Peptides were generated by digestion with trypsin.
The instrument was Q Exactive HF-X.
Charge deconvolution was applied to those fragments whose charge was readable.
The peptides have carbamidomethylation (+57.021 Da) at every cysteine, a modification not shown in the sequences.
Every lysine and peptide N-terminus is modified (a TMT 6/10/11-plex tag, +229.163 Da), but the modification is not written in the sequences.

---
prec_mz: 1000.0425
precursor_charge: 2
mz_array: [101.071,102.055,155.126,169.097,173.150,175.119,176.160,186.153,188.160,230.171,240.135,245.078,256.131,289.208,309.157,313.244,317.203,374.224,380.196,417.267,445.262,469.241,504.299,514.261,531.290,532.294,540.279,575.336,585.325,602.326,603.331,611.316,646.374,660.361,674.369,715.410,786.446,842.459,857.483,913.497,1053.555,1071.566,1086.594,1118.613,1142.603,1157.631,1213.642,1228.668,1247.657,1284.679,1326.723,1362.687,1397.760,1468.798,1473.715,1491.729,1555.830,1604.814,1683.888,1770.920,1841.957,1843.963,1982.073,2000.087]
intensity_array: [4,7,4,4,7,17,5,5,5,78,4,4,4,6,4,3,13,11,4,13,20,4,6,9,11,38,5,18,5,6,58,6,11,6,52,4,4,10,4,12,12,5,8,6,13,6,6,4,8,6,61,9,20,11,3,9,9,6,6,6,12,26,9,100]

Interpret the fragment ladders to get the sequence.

In neutral form, the 2+ precursor at m/z 1000.0425 has a mass of 1998.070 Da.

The y ladder begins at 19.018 (water plus a proton) and is read from the C-terminus:
y1 175.119: +156.101 = R
y(n) 531.290: +356.171 = residues not identified by this step
y(n) 602.326: +71.036 = A
y(n) 715.410: +113.084 = L/I
y(n) 786.446: +71.036 = A
y(n) 857.483: +71.037 = A
y(n) 1086.594: +229.111 = possibly Q + T
y(n) 1157.631: +71.037 = A
y(n) 1228.668: +71.037 = A
Gap between the last y ion and the whole peptide (MH+): 770.41 = residues not identified by this step

b series read N-terminus first; origin at a proton (1.007):
b1 317.203: +316.196 = S with the terminal +229.16
b2 374.224: +57.021 = G
b3 445.262: +71.038 = A
b4 532.294: +87.032 = S
b5 603.331: +71.037 = A
b6 674.369: +71.038 = A
b8 842.459: +168.090 = possibly A + P
b9 913.497: +71.038 = A
b11 1071.566: +158.069 = possibly A + S, or G + T
b12 1142.603: +71.037 = A
b13 1213.642: +71.039 = A
b14 1284.679: +71.037 = A
b15 1397.760: +113.081 = L/I
b16 1468.798: +71.038 = A

Given the precursor mass, the b ion at 674.369 and the y ion at 1228.668 break bonds that are 97.05 apart: P

Partial sequence: SGASAAPAA{158.069}AAALA{356.171}R. Each L may be isoleucine.

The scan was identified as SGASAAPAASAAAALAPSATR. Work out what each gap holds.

158.069 Da is SA, whose residues add up to 158.069.
356.171 Da is PSAT, whose residues add up to 356.170.
The whole peptide comes to 1998.070 Da, against 1998.070 measured.

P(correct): 0.99
Ion assignments:
175.119,y1
531.290,y5
602.326,y6
715.410,y7
786.446,y8
857.483,y9
1086.594,y12
1157.631,y13
1228.668,y14
317.203,b1
374.224,b2
445.262,b3
532.294,b4
603.331,b5
674.369,b6
842.459,b8
913.497,b9
1071.566,b11
1142.603,b12
1213.642,b13
1284.679,b14
1397.760,b15
1468.798,b16
514.261,y5-NH3
585.325,b5-H2O
1053.555,b11-H2O
289.208,a1
417.267,a3
504.299,a4
575.336,a5
646.374,a6
169.097,int(AP)
240.135,int(AAP)
256.131,int(APS)
469.241,int(PAASAA)
230.171,cleaved tag